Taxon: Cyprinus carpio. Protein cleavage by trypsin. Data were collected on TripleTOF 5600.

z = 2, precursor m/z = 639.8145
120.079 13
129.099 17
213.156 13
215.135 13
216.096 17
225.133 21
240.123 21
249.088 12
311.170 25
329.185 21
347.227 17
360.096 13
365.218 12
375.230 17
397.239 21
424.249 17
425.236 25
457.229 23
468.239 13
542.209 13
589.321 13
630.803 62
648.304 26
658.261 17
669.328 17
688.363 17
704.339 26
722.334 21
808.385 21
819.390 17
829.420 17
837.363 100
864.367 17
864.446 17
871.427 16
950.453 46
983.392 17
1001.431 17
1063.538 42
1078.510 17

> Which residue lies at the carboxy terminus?
Lysine (K).

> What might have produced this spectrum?
QSLIDEDMSIK
Certainty: very strong, 99%

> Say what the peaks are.
mz,ion
216.096,b2
311.170,b3-H2O
329.185,b3
347.227,y3
424.249,b4-H2O
425.236,b4-NH3
630.803,prec-H2O(2+)
704.339,y6-H2O
722.334,y6
837.363,y7
950.453,y8
1001.431,b9-H2O
1063.538,y9

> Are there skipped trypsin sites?
No missed sites.